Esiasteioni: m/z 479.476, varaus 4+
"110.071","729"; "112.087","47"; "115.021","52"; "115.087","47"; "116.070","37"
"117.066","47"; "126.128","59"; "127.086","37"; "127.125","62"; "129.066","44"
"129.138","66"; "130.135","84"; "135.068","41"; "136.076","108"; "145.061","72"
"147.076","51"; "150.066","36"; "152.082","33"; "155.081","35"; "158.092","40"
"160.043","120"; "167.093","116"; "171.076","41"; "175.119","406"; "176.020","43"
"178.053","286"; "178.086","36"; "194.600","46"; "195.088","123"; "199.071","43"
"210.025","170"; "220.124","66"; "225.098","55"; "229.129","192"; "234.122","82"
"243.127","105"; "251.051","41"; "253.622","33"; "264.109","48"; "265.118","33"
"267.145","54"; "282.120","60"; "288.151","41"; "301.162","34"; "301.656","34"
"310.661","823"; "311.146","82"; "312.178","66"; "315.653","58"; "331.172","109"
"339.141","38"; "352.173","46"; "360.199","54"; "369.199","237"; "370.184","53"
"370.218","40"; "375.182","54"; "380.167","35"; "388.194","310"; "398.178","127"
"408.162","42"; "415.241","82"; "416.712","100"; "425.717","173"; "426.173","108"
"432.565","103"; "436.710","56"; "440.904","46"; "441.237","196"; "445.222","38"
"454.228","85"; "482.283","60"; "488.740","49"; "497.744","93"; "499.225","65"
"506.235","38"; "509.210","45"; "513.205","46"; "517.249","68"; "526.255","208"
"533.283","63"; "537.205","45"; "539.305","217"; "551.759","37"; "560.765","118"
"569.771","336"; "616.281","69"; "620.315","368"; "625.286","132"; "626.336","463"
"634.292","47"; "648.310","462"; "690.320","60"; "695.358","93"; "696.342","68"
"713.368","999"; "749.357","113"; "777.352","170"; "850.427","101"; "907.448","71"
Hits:
#1 SSRGPYESGSGHSSGLGHR | 0.99
Mods: none
Theoretical neutral mass: 1913.8728 Da
Explained intensity: 66%
Cleavages seen: 16 of 18
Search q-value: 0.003
Protein match: Hornerin (HRNR, Q86YZ3)
Species: Homo sapiens
Neutral mass: 1913.875 Da
Order not shown by the fragments: S1-R3
Fragment assignments:
| m/z | ion |
|---|---|
| 175.119 | y1 |
| 312.178 | y2 |
| 369.199 | y3 |
| 482.283 | y4 |
| 539.305 | y5 |
| 626.336 | y6 |
| 713.368 | y7 |
| 850.427 | y8 |
| 425.717 | y8^2 |
| 907.448 | y9 |
| 454.228 | y9^2 |
| 497.744 | y10^2 |
| 526.255 | y11^2 |
| 569.771 | y12^2 |
| 634.292 | y13^2 |
| 331.172 | b3 |
| 388.194 | b4 |
| 194.600 | b4^2 |
| 243.127 | b5^2 |
| 648.310 | b6 |
| 777.352 | b7 |
| 158.092 | y1-NH3 |
| 352.173 | y3-NH3 |
| 695.358 | y7-H2O |
| 696.342 | y7-NH3 |
| 416.712 | y8-H2O^2 |
| 445.222 | y9-H2O^2 |
| 488.740 | y10-H2O^2 |
| 517.249 | y11-H2O^2 |
| 560.765 | y12-H2O^2 |
| 625.286 | y13-H2O^2 |
| 370.184 | b4-H2O |
| 234.122 | b5-H2O^2 |
| 315.653 | b6-H2O^2 |
| 147.076 | a2 |
| 360.199 | a4 |
| 620.315 | a6 |
| 749.357 | a7 |
| 117.066 | int SG-CO |
| 127.086 | int GP-CO |
| 145.061 | int SG |
| 155.081 | int GP |
| 167.093 | int GH-CO |
| 195.088 | int GH |
| 225.098 | int HS |
| 264.109 | int SGH-H2O |
| 282.120 | int SGH |
| 301.162 | int SRG |
| 339.141 | int GSGH |
| 110.071 | imm. H |
| 112.087 | imm. R-NH3 |
| 136.076 | imm. Y |

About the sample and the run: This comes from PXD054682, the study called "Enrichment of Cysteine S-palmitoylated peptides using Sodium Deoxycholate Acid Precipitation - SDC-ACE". The study covers Acyrthosiphon pisum and Mus musculus. Recorded for this sample: material: tissue membrane protein fraction (pooled TMT mix of six tissues); tmt channels: kidney, heart, brain, liver, brown adipose tissue, white adipose tissue (2 replicates each), tissue mixture; extract: SDC-ACE enriched de-palmitoylated peptides; method: TMTpro labelling, high pH RP fractionation, Orbitrap Exploris 480, HCD; fraction: high pH fraction 01. Digestion of the proteins employed trypsin. Fragmentation used: HCD.